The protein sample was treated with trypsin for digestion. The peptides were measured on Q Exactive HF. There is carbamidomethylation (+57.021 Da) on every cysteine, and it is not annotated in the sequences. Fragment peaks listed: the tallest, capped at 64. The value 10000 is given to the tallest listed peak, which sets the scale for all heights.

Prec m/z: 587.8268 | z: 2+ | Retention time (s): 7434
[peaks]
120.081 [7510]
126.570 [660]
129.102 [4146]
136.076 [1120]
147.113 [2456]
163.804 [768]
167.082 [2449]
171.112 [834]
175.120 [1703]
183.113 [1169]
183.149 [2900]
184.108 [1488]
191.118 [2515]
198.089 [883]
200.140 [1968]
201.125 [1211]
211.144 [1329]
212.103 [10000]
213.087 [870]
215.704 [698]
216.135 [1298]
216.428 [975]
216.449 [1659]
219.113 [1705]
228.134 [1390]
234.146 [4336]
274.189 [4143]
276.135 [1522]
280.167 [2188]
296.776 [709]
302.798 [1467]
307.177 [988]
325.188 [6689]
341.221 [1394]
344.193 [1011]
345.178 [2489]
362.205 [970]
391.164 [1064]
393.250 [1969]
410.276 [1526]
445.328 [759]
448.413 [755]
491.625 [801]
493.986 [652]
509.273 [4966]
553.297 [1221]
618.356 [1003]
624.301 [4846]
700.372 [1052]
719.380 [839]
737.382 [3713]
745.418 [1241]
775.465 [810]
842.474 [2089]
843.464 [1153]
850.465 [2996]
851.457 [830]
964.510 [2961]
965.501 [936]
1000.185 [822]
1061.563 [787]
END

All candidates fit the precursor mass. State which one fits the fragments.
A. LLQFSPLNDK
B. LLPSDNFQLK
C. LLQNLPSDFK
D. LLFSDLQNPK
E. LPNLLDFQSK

Option E. b and y ion matches: 2 for A, 3 for B, 2 for C, 2 for D and 11 for E.

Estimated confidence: 99%
Interpreted peaks:
m/z 120.081: immonium F
m/z 129.102: y1-H2O
m/z 147.113: y1
m/z 183.149: a2
m/z 184.108: int PN-CO
m/z 200.140: int NL-CO
m/z 211.144: b2
m/z 212.103: int PN
m/z 216.135: y2-H2O
m/z 228.134: int NL
m/z 234.146: y2
m/z 276.135: int FQ
m/z 307.177: b3-H2O
m/z 325.188: b3
m/z 341.221: int NLL
m/z 344.193: y3-H2O
m/z 345.178: y3-NH3
m/z 362.205: y3
m/z 391.164: int DFQ
m/z 509.273: y4
m/z 553.297: int PNLLD
m/z 624.301: y5
m/z 700.372: int PNLLDF
m/z 719.380: y6-H2O
m/z 737.382: y6
m/z 850.465: y7
m/z 964.510: y8
m/z 1061.563: y9